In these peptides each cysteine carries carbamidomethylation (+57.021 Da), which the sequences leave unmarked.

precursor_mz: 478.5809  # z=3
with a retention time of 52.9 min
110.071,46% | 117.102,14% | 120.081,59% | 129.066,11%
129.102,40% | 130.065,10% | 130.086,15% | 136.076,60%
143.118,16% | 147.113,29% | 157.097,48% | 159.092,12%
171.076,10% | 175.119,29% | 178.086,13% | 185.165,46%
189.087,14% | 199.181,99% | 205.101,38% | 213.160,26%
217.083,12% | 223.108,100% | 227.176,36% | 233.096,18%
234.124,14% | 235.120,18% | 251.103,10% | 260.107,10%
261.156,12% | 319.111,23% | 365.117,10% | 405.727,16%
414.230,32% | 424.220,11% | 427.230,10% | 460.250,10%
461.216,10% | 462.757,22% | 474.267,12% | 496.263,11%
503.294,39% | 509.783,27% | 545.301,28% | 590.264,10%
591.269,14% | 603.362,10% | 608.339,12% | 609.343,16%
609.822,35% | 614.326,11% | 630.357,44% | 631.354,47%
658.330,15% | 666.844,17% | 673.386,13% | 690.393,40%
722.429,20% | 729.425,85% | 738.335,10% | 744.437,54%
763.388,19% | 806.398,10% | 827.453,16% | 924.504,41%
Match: TNEAVRPSWAFR
Certainty: very strong, 99%
Modified residues: none | Formula: C64H96N20O18 | Calculated mass: 1432.7211 Da | Precursor error: -0.2 ppm | Backbone bonds with an ion: 7 of 11 | Observed mass: 1432.721 Da | Residues whose order the peaks leave open: P7-F11
Fragment assignments: 120.081 -> immonium F; 159.092 -> immonium W; 175.119 -> y1; 460.250 -> y7++; 509.783 -> y8++; 545.301 -> y9++; 609.822 -> y10++; 658.330 -> y11-NH3++; 666.844 -> y11++; 763.388 -> y6

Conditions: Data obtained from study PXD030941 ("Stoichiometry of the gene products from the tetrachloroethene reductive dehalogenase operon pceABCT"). This one is from Dehalobacter restrictus. Protease: trypsin. Instrument: Orbitrap Exploris 480 (fragmentation by HCD).